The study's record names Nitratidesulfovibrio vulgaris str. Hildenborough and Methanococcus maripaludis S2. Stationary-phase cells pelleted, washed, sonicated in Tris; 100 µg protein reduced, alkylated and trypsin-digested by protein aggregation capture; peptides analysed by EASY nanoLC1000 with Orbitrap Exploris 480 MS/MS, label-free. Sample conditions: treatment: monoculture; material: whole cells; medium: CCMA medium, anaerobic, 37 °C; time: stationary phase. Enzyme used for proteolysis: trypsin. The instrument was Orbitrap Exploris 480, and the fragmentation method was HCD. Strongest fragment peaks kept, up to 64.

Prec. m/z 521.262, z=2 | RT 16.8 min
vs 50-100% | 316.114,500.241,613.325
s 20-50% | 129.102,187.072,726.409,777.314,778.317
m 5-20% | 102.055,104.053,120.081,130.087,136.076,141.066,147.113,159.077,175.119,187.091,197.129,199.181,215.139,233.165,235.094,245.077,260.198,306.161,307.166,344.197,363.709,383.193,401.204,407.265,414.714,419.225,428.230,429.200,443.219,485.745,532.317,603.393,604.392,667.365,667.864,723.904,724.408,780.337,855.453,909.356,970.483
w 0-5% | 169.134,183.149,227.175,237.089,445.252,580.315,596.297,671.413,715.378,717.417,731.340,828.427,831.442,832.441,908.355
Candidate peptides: {"ADEILGHMR": 0.99}
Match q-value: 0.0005 | Species: Methanococcus maripaludis | Peptide ends: one end was not made by the enzyme | Order not shown by the fragments: none
Fragment matches:
175.119 → y1
306.161 → y2
443.219 → y3
500.241 → y4
613.325 → y5
307.166 → y5++
726.409 → y6
363.709 → y6++
855.453 → y7
428.230 → y7++
970.483 → y8
485.745 → y8++
187.072 → b2
316.114 → b3
429.200 → b4
596.297 → y5-NH3
419.225 → y7-H2O++
159.077 → a2
401.204 → a4
199.181 → internal IL-CO
227.175 → internal IL
245.077 → internal DE
102.055 → immonium E
104.053 → immonium M